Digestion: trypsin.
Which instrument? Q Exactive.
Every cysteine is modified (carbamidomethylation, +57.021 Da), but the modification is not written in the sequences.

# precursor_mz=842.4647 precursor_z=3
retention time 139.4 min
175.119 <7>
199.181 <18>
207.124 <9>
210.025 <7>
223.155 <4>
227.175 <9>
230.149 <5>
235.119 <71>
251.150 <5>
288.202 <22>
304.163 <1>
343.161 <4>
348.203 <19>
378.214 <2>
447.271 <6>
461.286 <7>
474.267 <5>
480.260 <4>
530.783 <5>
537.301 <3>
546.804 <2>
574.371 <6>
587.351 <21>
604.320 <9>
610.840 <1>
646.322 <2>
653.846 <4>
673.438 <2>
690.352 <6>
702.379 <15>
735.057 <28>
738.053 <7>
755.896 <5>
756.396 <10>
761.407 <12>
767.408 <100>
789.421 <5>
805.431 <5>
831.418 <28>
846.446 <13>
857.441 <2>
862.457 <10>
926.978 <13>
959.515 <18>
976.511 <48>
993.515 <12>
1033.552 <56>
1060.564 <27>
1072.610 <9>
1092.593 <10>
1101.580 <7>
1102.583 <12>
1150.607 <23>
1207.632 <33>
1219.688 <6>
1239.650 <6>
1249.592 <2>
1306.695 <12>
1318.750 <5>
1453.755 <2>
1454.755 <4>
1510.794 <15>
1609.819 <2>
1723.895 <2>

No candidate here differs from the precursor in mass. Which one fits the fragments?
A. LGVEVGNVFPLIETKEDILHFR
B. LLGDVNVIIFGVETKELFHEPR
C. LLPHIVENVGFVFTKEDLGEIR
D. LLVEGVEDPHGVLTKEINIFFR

Option C. Ion types: b and y; matched: 2 for A, 2 for B, 30 for C and 3 for D.

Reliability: 99%
Peak labels:
ion	m/z
y1	175.119
y2	288.202
y4	474.267
y5	587.351
y6	702.379
y7	831.418
y8	959.515
y8++	480.260
y9	1060.564
y9++	530.783
y10	1207.632
y10++	604.320
y11	1306.695
y11++	653.846
y12	1453.755
y13	1510.794
y13++	755.896
y14++	805.431
y15	1723.895
y15++	862.457
y16++	926.978
y17++	976.511
y19++	1101.580
b2	227.175
b4	461.286
b5	574.371
b6	673.438
b10	1072.610
b11	1219.688
b12	1318.750
a2	199.181
internal-PH-CO	207.124
internal-HI-CO	223.155
internal-TK	230.149
internal-PH	235.119
internal-HI	251.150
internal-VGF	304.163
internal-VEN	343.161
internal-LPH	348.203
internal-PHIV	447.271
internal-PHIVEN	690.352